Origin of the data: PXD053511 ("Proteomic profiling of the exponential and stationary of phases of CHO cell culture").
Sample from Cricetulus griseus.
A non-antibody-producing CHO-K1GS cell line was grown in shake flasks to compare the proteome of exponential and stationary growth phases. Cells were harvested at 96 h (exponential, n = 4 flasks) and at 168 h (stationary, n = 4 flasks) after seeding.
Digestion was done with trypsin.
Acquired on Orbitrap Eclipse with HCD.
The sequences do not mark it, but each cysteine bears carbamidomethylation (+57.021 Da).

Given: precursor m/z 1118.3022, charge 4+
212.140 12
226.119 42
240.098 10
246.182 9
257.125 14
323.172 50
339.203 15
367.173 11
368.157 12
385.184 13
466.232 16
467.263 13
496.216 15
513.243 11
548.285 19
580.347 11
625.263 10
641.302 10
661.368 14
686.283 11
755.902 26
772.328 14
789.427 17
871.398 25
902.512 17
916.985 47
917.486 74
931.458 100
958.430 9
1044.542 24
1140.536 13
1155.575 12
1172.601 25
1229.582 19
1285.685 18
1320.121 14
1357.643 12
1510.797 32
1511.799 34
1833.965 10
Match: TQHEEFVSSLAQQQQQQQQQQQPPQPQIQLPQMEAEVK
Chance of being right: 0.90
PTMs: none; Monoisotopic mass: 4469.1670 Da; Explained intensity: 89%; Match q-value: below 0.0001; Taxon: Cricetulus griseus; Observed mass: 4469.180 Da; Order not shown by the fragments: T1-H3, S9-A11, P23-Q25, P26-Q27, P31-E36, V37-K38
Assignments:
226.119 int QP
240.098 b4-NH3 2+
246.182 y2
257.125 int QQ
323.172 int QPP
339.203 int PQI
367.173 b3
385.184 int QQQ
466.232 y8 2+
467.263 int QPQI
496.216 b4
513.243 int QQQQ
548.285 int PPQPQ
580.347 int PQIQL
625.263 b5
661.368 int PPQPQI
686.283 int PQMEAE
755.902 y13 2+
772.328 b6
871.398 b7
916.985 y16 2+
917.486 y16 2+ 13C
931.458 y8
958.430 b8
1044.542 y9
1140.536 b10-H2O
1155.575 y10-NH3
1172.601 y10
1229.582 b11
1285.685 y11
1357.643 b12
1510.797 y13
1511.799 y13 13C